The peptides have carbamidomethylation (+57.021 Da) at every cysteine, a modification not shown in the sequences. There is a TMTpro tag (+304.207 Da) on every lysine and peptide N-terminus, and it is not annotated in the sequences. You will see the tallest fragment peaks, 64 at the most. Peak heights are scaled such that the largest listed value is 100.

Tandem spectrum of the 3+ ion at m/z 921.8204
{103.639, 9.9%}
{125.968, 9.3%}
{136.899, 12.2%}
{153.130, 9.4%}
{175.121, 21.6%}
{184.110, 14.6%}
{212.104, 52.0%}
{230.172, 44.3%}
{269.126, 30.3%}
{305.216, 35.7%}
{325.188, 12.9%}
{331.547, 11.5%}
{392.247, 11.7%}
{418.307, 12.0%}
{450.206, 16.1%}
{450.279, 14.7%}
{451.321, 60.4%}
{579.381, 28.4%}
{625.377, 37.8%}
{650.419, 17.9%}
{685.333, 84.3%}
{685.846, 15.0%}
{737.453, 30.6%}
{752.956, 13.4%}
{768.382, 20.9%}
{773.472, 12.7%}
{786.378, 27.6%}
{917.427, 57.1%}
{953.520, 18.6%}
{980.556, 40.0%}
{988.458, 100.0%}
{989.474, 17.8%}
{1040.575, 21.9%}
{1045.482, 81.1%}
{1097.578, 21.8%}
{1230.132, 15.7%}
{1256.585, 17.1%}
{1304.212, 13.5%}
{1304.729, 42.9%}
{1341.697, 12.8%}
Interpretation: SFCSMAGPNLIAIGSSESAQK
Estimated confidence: 0.99
Competing matches: -
Calculated monoisotopic mass: 2762.4228 Da | Error: +6.0 ppm | Share of listed intensity explained: 55% | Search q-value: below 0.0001 | Protein: N(G),N(G)-dimethylarginine dimethylaminohydrolase 1 (Ddah1, Q9CWS0)
Peak identities: 451.321 -> y(1), 579.381 -> y(2), 650.419 -> y(3), 737.453 -> y(4), 953.520 -> y(6), 1097.578 -> y(8), 392.247 -> b(1), 786.378 -> b(4), 917.427 -> b(5), 988.458 -> b(6), 1045.482 -> b(7), 1256.585 -> b(9), 184.110 -> PN-CO internal, 212.104 -> PN internal, 269.126 -> GPN internal, 325.188 -> PNL internal, 305.216 -> tag ion

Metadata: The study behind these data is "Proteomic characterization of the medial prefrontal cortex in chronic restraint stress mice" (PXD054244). The sample is from Mus musculus. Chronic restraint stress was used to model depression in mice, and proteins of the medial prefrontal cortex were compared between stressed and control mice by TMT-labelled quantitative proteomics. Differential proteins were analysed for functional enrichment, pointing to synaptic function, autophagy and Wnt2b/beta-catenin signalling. Conditions of this sample: material: medial prefrontal cortex. Protein digestion was performed with trypsin. The mass spectrometer used for acquisition was Orbitrap Fusion Lumos.